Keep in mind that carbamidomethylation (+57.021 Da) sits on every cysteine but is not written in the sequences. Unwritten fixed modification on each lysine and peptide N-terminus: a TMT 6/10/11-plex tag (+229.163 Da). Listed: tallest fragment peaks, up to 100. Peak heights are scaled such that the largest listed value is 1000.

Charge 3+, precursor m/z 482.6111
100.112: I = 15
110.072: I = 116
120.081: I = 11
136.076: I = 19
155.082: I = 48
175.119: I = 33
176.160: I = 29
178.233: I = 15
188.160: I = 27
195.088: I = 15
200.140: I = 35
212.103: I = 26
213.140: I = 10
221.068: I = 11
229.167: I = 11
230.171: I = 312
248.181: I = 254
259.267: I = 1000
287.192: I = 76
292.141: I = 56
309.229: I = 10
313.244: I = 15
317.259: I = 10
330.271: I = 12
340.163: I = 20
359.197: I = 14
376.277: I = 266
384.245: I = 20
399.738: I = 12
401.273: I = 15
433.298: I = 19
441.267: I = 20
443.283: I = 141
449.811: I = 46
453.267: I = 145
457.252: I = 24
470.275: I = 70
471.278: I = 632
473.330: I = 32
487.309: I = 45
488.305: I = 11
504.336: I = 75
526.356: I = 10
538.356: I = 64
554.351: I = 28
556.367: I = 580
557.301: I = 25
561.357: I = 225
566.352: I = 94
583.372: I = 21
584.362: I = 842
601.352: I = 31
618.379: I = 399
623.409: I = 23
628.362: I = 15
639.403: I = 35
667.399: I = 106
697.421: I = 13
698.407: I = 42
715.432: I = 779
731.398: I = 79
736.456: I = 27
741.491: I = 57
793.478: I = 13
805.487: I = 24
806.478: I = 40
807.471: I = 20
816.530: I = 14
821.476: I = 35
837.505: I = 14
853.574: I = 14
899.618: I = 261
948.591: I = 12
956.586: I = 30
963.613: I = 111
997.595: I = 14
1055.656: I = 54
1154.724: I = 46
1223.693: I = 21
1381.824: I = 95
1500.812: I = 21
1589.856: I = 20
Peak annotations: PG internal = 155.082, PGG internal = 212.103, cleaved tag = 230.171, b1 = 287.192, PGGQ internal = 340.163, y1 = 376.277, b2 = 384.245, a3 = 443.283, b3-18 = 453.267, b3 = 471.278, y2-17 = 487.309, y2 = 504.336, a4 = 556.367, y3 = 561.357, b4-18 = 566.352, b4 = 584.362, y4-17 = 601.352, y4 = 618.379, b5-64 = 667.399, y5-17 = 698.407, y5 = 715.432, b5 = 731.398, b7-64 = 821.476
Top hit: GPSIM[+15.9949]PGGQK
Est. probability: 0.99
Close rivals: none close
Precursor error: +0.1 ppm
Bond coverage: 9 of 9
Organism: Bacillus subtilis
Order taken from the database: none

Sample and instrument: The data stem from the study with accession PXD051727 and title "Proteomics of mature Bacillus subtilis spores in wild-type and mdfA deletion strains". Sampled organism(s): Bacillus subtilis PY79. Proteolytic enzyme: trypsin. Mass spectrometer: Orbitrap Fusion.